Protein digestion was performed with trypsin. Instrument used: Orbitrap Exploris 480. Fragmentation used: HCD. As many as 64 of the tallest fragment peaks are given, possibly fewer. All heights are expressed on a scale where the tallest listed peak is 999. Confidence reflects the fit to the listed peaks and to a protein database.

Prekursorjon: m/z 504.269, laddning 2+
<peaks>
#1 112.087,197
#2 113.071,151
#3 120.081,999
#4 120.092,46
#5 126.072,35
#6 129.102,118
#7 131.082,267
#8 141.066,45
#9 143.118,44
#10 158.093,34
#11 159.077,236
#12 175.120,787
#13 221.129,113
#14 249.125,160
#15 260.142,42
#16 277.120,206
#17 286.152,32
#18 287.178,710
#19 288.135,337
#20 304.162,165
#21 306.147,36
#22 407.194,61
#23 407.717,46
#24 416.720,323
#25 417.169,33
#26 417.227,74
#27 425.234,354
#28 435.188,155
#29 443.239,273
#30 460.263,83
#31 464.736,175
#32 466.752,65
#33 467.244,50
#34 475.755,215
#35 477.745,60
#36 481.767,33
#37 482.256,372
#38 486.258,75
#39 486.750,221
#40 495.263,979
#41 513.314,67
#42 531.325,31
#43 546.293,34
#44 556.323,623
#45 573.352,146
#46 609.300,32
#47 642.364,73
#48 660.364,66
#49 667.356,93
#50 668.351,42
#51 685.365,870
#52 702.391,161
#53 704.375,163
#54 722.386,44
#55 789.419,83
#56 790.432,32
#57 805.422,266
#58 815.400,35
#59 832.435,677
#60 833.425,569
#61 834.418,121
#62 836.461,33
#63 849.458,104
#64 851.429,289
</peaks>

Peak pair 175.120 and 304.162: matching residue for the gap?
A difference of 129.042 is observed; it matches glutamate (E), residue mass 129.043.

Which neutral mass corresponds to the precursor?
Mass (neutral) 1006.523 Da, computed as (m/z − 1.00728) × 2.

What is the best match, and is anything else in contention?
GTFEIRER 99%

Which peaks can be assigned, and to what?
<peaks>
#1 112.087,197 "immonium R-NH3"
#2 113.071,151 "unassigned"
#3 120.081,999 "immonium F"
#4 120.092,46 "unassigned"
#5 126.072,35 "unassigned"
#6 129.102,118 "unassigned"
#7 131.082,267 "a_2"
#8 141.066,45 "b_2-H2O"
#9 143.118,44 "unassigned"
#10 158.093,34 "y_1-NH3"
#11 159.077,236 "b_2"
#12 175.120,787 "y_1"
#13 221.129,113 "int TF-CO"
#14 249.125,160 "int TF"
#15 260.142,42 "unassigned"
#16 277.120,206 "int FE"
#17 286.152,32 "y_2-H2O"
#18 287.178,710 "y_4^2"
#19 288.135,337 "b_3-H2O"
#20 304.162,165 "y_2"
#21 306.147,36 "b_3"
#22 407.194,61 "a_4"
#23 407.717,46 "unassigned"
#24 416.720,323 "y_6-NH3^2"
#25 417.169,33 "unassigned"
#26 417.227,74 "unassigned"
#27 425.234,354 "y_6^2"
#28 435.188,155 "b_4"
#29 443.239,273 "y_3-NH3"
#30 460.263,83 "y_3"
#31 464.736,175 "unassigned"
#32 466.752,65 "y_7-H2O^2"
#33 467.244,50 "y_7-NH3^2"
#34 475.755,215 "y_7^2"
#35 477.745,60 "unassigned"
#36 481.767,33 "unassigned"
#37 482.256,372 "unassigned"
#38 486.258,75 "unassigned"
#39 486.750,221 "unassigned"
#40 495.263,979 "precursor-H2O^2"
#41 513.314,67 "unassigned"
#42 531.325,31 "unassigned"
#43 546.293,34 "unassigned"
#44 556.323,623 "y_4-NH3"
#45 573.352,146 "y_4"
#46 609.300,32 "unassigned"
#47 642.364,73 "unassigned"
#48 660.364,66 "unassigned"
#49 667.356,93 "unassigned"
#50 668.351,42 "unassigned"
#51 685.365,870 "y_5-NH3"
#52 702.391,161 "y_5"
#53 704.375,163 "b_6"
#54 722.386,44 "unassigned"
#55 789.419,83 "unassigned"
#56 790.432,32 "unassigned"
#57 805.422,266 "a_7"
#58 815.400,35 "b_7-H2O"
#59 832.435,677 "y_6-NH3"
#60 833.425,569 "b_7"
#61 834.418,121 "unassigned"
#62 836.461,33 "unassigned"
#63 849.458,104 "y_6"
#64 851.429,289 "unassigned"
</peaks>

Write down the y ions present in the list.
y1, y2, y3, y4, y5, y6 and y7.

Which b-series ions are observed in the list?
b2, b3, b4, b6 and b7.